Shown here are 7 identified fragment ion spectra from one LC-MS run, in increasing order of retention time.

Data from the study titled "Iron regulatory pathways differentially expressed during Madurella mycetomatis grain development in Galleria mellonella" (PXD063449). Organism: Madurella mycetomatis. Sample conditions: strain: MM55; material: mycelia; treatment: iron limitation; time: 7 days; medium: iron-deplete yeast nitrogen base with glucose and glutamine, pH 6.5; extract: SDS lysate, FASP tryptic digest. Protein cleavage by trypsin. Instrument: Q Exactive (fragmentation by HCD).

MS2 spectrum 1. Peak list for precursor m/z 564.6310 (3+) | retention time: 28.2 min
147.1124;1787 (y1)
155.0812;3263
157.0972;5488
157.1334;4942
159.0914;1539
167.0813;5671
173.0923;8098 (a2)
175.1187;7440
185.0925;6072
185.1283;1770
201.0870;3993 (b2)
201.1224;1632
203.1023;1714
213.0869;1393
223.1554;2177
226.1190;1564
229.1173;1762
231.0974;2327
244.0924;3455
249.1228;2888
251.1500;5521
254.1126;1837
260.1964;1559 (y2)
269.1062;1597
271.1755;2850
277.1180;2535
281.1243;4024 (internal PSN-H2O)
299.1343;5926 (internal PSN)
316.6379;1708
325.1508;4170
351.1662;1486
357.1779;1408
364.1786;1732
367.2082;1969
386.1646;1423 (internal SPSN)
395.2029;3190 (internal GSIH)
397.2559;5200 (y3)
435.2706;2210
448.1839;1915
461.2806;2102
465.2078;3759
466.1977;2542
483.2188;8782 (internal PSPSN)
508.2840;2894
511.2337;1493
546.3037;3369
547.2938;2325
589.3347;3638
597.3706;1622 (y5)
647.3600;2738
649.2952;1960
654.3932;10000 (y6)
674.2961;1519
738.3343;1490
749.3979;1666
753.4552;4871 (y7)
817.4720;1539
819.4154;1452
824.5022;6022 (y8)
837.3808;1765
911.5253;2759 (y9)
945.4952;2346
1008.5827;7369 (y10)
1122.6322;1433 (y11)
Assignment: AEPSPSNPSAVGSIHLK isolated at M+1
Chance of being right: 99%
Explained intensity: 39%; Cleavages seen: 11 of 16; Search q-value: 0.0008; Protein: Apoptosis-inducing factor 1 (MMYC01_208310, A0A175VVJ6)

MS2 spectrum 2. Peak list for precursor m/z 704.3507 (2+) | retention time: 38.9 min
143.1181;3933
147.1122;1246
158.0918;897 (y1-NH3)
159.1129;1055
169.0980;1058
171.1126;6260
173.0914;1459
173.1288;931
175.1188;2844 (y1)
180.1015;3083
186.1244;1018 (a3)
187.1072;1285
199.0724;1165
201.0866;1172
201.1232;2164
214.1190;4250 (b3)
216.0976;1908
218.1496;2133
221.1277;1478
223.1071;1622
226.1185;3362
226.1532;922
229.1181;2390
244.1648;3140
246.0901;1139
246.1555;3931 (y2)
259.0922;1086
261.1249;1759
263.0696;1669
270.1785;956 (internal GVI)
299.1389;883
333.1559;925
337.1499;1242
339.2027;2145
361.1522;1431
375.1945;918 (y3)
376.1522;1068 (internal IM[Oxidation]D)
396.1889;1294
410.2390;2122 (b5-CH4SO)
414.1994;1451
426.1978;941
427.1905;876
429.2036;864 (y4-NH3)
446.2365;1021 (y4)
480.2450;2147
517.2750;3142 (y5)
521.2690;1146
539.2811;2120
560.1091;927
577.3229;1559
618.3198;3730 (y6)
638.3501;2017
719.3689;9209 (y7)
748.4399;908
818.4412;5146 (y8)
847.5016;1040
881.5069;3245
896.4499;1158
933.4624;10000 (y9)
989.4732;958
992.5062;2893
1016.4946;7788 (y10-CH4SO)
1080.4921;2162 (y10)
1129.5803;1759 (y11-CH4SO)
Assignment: GGVIM[Oxidation]DVTTAAEAR isolated at M+1
Chance of being right: 99%
Explained intensity: 44%; Cleavages seen: 11 of 13; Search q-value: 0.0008; Protein: pyridoxal 5'-phosphate synthase (glutamine hydrolyzing) (MMYC01_203934, A0A175WCW2)

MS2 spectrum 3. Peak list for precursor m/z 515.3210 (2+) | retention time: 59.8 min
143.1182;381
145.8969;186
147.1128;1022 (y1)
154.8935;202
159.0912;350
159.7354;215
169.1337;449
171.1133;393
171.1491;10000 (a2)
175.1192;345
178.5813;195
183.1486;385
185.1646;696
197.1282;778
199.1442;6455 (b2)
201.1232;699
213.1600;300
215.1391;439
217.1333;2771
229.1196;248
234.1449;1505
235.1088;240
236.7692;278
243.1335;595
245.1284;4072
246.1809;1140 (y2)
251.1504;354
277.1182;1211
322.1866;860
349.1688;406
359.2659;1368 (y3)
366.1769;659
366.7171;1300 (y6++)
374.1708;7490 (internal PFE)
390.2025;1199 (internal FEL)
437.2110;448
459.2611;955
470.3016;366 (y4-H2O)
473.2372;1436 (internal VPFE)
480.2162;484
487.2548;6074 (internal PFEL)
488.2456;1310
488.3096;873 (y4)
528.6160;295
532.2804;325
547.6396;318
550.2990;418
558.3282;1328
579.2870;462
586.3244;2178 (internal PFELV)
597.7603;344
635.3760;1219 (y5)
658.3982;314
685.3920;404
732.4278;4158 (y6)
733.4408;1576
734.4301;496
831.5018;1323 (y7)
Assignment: VVVPFELVK
Chance of being right: 99%
Error: +0.4 ppm; Explained intensity: 62%; Cleavages seen: 7 of 8; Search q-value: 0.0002; Protein: Putative mitochondrial 2-oxodicarboxylate carrier (MMYC01_207535, A0A175VXQ0)

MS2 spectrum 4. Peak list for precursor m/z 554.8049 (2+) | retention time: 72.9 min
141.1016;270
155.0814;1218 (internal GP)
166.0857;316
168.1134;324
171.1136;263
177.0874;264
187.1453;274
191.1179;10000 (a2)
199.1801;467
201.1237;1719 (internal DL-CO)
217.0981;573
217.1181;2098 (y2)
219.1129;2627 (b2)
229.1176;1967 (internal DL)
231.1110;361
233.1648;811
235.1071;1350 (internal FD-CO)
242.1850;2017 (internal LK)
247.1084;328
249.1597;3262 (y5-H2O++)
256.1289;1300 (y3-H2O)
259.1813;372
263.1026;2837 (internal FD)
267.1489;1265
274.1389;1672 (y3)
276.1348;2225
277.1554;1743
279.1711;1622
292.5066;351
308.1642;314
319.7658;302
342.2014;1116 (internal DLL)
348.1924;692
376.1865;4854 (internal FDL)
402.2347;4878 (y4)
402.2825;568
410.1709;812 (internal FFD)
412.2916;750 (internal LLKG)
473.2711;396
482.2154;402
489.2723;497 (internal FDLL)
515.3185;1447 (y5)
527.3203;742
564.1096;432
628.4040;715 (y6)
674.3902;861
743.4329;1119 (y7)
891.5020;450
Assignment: AFFDLLKGPT
Chance of being right: 99%
Error: -1.1 ppm; Explained intensity: 74%; Cleavages seen: 7 of 9; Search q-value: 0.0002; Protein: Mitochondrial outer membrane protein porin (MMYC01_203159, A0A175VWW7)

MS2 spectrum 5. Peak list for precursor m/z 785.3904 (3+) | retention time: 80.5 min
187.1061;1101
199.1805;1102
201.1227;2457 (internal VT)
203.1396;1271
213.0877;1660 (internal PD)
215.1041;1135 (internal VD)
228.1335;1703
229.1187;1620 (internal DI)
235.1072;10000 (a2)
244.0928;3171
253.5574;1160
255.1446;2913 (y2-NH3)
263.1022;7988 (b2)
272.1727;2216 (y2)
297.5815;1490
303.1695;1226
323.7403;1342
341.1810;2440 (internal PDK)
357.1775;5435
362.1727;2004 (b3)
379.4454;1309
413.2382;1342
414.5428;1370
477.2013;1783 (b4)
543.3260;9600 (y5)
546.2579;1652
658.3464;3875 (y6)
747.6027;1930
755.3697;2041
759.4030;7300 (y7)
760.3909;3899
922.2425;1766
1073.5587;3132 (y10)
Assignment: DFVDIFGPDKFTNVTN[Deamidated]GITPR
Chance of being right: 90%
Error: -4.1 ppm; Explained intensity: 64%; Cleavages seen: 8 of 20; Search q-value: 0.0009; Protein: Alpha-1,4 glucan phosphorylase (MMYC01_204642, A0A175W322)

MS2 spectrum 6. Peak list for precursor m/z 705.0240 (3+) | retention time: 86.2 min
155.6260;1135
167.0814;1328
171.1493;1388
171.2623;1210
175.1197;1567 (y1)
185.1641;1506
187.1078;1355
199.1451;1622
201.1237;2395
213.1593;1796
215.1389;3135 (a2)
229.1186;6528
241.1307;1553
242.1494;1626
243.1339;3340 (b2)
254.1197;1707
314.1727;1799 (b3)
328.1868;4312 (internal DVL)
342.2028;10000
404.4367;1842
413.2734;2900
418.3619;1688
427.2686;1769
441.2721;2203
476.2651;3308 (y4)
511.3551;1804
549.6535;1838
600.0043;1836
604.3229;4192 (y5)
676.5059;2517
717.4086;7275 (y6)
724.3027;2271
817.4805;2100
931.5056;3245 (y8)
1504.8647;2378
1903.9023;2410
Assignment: IEAYKDMDLTDVLQMLGR isolated at M+2
Chance of being right: 90%
Explained intensity: 34%; Cleavages seen: 7 of 17; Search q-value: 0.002; Protein: Putative helicase mug81 (MMYC01_204817, A0A175W858)

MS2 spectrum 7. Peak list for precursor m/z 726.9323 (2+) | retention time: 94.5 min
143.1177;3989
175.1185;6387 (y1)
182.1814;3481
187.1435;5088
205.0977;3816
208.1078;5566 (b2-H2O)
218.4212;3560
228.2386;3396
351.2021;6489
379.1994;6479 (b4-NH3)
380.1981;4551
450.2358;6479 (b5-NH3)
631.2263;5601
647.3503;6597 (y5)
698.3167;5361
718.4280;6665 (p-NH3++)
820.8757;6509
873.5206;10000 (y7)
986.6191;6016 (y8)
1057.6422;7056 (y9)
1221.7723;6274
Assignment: QPGLAILIPFLDR
Chance of being right: 90%
Error: +0.0 ppm; Explained intensity: 51%; Cleavages seen: 5 of 12; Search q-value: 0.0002; Protein: Stomatin-like protein 2, mitochondrial (MMYC01_202508, A0A175WDE0)